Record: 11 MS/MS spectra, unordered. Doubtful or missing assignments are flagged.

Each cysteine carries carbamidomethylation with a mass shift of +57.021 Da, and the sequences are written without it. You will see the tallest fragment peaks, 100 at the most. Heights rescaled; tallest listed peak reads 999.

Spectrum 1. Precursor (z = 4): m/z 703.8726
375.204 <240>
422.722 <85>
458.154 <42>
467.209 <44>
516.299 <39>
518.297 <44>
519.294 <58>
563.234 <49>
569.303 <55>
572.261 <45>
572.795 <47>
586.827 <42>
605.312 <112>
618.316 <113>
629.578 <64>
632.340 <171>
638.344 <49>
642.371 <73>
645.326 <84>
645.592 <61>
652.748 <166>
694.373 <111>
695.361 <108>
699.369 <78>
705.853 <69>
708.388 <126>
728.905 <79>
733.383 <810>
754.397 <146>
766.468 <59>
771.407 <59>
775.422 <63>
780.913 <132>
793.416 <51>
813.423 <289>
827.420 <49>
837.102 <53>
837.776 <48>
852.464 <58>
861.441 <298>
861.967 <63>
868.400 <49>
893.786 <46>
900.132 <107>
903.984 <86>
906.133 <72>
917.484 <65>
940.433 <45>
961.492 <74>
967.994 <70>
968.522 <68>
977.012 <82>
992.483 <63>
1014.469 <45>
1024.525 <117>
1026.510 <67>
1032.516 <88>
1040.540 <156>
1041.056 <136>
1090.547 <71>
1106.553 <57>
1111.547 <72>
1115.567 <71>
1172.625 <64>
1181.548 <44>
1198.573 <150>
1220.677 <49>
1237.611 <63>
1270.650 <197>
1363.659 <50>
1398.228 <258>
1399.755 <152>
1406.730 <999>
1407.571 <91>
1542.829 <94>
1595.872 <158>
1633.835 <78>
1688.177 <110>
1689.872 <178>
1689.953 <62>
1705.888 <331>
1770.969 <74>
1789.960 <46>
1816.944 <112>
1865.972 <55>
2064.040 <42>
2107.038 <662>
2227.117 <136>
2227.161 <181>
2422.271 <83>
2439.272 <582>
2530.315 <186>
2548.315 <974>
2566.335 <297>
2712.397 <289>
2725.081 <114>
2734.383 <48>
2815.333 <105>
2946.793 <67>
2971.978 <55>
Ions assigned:
- 375.204: b3
- 518.297: y3
- 632.340: y4
- 699.369: precursor-H2O++++
- 733.383: y5
- 754.397: y12-H2O++
- 813.423: y20+++
- 837.102: b21+++
- 861.441: y6
- 967.994: b17-NH3++
- 1024.525: y7
- 1040.540: b18++
- 1111.547: y8
- 1172.625: b10-H2O
- 1181.548: y9-NH3
- 1198.573: y9
- 1270.650: b11-NH3
- 1406.730: precursor++
- 1770.969: b16-H2O
- 2548.315: y21-H2O
- 2566.335: y21
Best candidate: VFQPLPHENKPLTLSSYQTNK[hydroxyisobutyryl]ER (confidence 40%) / another sequence or form (confidence 60%)

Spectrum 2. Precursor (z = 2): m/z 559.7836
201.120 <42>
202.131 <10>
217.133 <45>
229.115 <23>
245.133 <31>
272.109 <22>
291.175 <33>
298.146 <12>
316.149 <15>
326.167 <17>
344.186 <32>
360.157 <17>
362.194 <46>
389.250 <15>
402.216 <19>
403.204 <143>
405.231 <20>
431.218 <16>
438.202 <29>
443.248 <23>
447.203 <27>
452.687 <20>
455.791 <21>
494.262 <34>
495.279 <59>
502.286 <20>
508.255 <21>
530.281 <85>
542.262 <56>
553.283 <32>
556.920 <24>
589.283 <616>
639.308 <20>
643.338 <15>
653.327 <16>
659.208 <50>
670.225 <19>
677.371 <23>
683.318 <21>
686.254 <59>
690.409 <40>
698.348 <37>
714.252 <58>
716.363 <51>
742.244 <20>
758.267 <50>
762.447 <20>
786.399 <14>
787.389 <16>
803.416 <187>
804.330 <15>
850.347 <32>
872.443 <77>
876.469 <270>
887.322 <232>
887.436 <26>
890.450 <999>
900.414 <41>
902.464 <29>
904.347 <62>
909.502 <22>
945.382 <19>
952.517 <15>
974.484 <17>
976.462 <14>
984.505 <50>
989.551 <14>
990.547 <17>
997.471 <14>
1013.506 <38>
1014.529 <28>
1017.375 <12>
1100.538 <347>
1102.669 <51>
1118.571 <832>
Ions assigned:
- 201.120: a2
- 229.115: b2
- 316.149: b3
- 402.216: y5++
- 403.204: y3
- 502.286: a4
- 530.281: b4
- 589.283: y4
- 698.348: b5-H2O
- 716.363: b5
- 786.399: y5-NH3
- 803.416: y5
- 872.443: y6-H2O
- 890.450: y6
Best candidate: DISK[hydroxyisobutyryl]WNNR (confidence 90%)
Intensity explained: 41%; Source protein: PRA1 family protein 3 (Arl6ip5, Q8R5J9)

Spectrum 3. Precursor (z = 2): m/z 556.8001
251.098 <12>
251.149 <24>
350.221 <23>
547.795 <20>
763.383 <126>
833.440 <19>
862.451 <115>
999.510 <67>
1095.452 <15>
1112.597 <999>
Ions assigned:
- 251.149: b2
- 350.221: b3
- 547.795: precursor-H2O++
- 763.383: y6
- 862.451: y7
- 999.510: y8
- 1112.597: precursor
Best candidate: LHVGEESK[hydroxyisobutyryl]K (confidence 35%) / another sequence or form (confidence 65%)

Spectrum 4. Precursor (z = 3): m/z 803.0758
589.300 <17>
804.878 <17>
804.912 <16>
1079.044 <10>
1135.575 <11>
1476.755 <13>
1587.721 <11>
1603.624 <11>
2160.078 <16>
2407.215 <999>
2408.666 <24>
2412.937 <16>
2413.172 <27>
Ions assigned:
- 589.300: b9++
- 1079.044: y17++
- 1135.575: y18++
- 2407.215: precursor
Best candidate: HLFGK[hydroxyisobutyryl]EEIHNNVEVVHTYR (confidence 40%) / another sequence or form (confidence 60%)

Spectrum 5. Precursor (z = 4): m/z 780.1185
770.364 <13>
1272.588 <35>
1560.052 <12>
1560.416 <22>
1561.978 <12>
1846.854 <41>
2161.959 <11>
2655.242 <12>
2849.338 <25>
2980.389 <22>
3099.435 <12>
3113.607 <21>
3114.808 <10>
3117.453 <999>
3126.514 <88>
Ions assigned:
- 1272.588: y11
- 2161.959: y18
- 2849.338: y24
- 2980.389: y25
- 3117.453: precursor
Best candidate: HMALAK[hydroxyisobutyryl]AFPDHFTYEPHEVDATQGYR (confidence 35%) / another sequence or form (confidence 65%)

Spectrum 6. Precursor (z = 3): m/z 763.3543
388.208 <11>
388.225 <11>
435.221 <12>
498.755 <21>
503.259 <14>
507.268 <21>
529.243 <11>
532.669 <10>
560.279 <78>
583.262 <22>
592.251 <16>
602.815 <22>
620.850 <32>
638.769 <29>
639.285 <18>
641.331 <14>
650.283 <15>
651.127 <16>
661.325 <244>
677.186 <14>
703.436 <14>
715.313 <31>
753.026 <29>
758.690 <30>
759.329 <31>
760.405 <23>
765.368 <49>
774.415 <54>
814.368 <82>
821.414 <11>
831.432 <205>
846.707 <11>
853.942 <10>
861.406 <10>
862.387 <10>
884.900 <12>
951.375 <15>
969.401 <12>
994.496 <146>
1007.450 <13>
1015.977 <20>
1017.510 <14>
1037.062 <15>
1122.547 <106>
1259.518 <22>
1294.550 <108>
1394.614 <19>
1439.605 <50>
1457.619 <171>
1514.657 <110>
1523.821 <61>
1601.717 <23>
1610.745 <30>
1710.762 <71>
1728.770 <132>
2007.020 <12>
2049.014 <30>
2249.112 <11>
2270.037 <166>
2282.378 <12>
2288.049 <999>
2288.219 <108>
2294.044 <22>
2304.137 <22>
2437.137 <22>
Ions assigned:
- 388.225: y3
- 435.221: int. YGIT
- 503.259: y4
- 560.279: y5
- 638.769: b9-H2O++
- 661.325: y6
- 774.415: y7
- 814.368: b12++
- 831.432: y8
- 884.900: b14-NH3++
- 994.496: y9
- 1007.450: y16-NH3++
- 1015.977: y16++
- 1122.547: y10
- 1294.550: b9
- 1439.605: b10-H2O
- 1457.619: b10
- 1514.657: b11
- 1710.762: b13-H2O
- 1728.770: b13
- 2288.049: precursor
Best candidate: EQFYHSCK[hydroxyisobutyryl]QYGITGDNVR (confidence 90%)
Intensity explained: 70%; Source protein: CDK5 regulatory subunit-associated protein 3 (Cdk5rap3, Q99LM2)

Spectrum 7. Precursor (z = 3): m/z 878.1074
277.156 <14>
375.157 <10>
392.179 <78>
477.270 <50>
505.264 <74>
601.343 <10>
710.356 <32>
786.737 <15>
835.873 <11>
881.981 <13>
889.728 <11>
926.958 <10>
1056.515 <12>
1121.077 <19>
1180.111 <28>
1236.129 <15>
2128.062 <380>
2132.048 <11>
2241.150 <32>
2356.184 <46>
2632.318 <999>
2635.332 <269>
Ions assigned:
- 277.156: b2
- 477.270: a4
- 505.264: b4
- 1121.077: y19++
- 2128.062: y18
- 2241.150: y19
- 2356.184: y20
- 2632.318: precursor
Best candidate: YLDIPK[Lactyl]M[Oxidation]LDAEDIVNTPKPDEK (confidence 30%) / another sequence or form (confidence 70%)

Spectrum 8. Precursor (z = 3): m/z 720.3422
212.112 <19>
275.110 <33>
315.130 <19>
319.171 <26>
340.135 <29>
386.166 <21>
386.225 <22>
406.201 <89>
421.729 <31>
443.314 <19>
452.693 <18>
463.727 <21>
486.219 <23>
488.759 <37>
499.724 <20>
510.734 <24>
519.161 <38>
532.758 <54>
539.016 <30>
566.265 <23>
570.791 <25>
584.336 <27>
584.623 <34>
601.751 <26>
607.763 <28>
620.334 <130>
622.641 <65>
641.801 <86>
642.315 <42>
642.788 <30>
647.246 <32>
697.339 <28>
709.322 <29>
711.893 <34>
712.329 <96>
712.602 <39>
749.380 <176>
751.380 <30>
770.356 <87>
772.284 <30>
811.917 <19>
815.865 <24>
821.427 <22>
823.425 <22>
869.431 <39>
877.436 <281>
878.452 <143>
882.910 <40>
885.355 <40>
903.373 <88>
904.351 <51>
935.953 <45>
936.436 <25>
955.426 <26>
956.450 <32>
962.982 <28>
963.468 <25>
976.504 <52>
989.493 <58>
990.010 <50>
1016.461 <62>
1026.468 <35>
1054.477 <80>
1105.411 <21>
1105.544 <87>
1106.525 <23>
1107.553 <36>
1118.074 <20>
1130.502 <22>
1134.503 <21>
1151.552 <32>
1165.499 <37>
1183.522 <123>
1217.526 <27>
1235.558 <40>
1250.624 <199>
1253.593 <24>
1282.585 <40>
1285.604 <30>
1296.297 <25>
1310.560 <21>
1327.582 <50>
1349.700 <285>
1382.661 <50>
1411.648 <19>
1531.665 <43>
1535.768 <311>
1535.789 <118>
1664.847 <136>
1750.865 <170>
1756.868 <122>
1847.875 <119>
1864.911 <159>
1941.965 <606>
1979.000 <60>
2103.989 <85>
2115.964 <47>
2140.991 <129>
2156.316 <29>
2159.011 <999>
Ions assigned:
- 319.171: y3
- 406.201: y4
- 486.219: int. EVQE
- 488.759: y8++
- 519.161: b4
- 620.334: y5
- 641.801: b11++
- 749.380: y6
- 770.356: b13++
- 811.917: y14-H2O++
- 869.431: y15-H2O++
- 877.436: y7
- 878.452: y15++
- 955.426: b8
- 962.982: y16-NH3++
- 976.504: y8
- 1054.477: b9
- 1105.544: y9
- 1165.499: b10-H2O
- 1183.522: b10
- 1282.585: b11
- 1535.789: y13-H2O
- 1941.965: y16
- 2159.011: precursor
Best candidate: GCWDSIHVVEVQEK[hydroxyisobutyryl]SSGR (confidence 90%)
Intensity explained: 46%; Source protein: F-actin-capping protein subunit beta (Capzb, P47757)

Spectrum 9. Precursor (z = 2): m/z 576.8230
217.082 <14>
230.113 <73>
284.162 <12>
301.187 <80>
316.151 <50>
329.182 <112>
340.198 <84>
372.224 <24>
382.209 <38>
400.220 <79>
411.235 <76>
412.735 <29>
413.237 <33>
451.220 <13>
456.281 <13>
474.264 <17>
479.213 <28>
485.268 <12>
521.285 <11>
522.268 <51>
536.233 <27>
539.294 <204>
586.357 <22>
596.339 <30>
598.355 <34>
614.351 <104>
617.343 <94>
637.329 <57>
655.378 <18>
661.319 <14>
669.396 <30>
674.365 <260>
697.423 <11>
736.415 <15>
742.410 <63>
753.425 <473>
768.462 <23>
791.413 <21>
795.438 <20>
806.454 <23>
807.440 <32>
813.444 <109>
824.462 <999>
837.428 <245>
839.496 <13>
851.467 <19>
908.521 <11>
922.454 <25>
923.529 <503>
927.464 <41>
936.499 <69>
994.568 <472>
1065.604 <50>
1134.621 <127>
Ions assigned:
- 230.113: b3
- 301.187: a4
- 329.182: b4
- 340.198: y3
- 372.224: a5
- 382.209: b5-H2O
- 400.220: b5
- 411.235: y4
- 412.735: y7++
- 456.281: int. AVAK[hydroxyisobutyryl]
- 485.268: int. AK[hydroxyisobutyryl]QA
- 522.268: y5-NH3
- 539.294: y5
- 586.357: a6
- 596.339: b6-H2O
- 614.351: b6
- 742.410: b7
- 753.425: y6
- 795.438: b8-H2O
- 807.440: y7-NH3
- 813.444: b8
- 824.462: y7
- 908.521: b9-H2O
- 923.529: y8
- 994.568: y9
- 1065.604: y10
Best candidate: SAAVAK[hydroxyisobutyryl]QALAH (confidence 90%)
Intensity explained: 74%; Source protein: Aconitate hydratase, mitochondrial (Aco2, Q99KI0); Specificity: one end was not made by the enzyme

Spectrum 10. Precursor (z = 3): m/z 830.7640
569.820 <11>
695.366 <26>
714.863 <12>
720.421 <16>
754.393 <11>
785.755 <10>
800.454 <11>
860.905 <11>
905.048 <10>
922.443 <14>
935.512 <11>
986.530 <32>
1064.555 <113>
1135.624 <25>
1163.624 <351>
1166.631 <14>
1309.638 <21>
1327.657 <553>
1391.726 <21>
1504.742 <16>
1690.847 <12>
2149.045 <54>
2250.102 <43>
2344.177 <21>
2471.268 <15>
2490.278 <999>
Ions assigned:
- 695.366: b12++
- 720.421: b6
- 800.454: y6
- 935.512: b8
- 986.530: y7
- 1064.555: b9
- 1135.624: a10
- 1163.624: b10
- 1309.638: y10-H2O
- 1327.657: y10
- 1504.742: b13
- 1690.847: b14
- 2344.177: b19
- 2490.278: precursor
Best candidate: IKPHLMSQEVPEDWDK[hydroxyisobutyryl]QPVK (confidence 40%) / another sequence or form (confidence 60%)

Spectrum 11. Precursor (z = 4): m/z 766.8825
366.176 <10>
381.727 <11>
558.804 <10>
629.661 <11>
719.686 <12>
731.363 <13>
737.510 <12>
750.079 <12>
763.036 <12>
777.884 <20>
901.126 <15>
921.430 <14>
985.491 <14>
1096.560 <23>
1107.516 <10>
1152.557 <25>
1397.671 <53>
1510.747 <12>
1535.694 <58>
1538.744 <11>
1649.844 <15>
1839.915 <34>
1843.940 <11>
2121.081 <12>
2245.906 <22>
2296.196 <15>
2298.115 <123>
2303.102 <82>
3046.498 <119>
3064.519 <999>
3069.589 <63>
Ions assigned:
- 366.176: b3
- 381.727: y6++
- 777.884: b12++
- 1096.560: b9
- 1107.516: y17++
- 1397.671: y11
- 1510.747: y12
- 1649.844: b13-H2O
- 1839.915: y14
- 2303.102: b18
- 3064.519: precursor
Best candidate: EHVKPLFNMEDK[hydroxyisobutyryl]ICFVNDPRPQHK (confidence 40%) / another sequence or form (confidence 60%)

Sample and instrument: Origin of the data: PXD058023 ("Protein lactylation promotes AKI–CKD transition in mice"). The origin of the sample is Mus musculus. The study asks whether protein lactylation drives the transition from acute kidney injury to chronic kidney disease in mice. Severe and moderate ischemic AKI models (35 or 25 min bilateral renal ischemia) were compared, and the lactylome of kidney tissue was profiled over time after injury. The sample was digested using trypsin. Note that the instrument was timsTOF Pro. Fragment m/z values are singly charged equivalents where a charge could be assigned, and as recorded otherwise.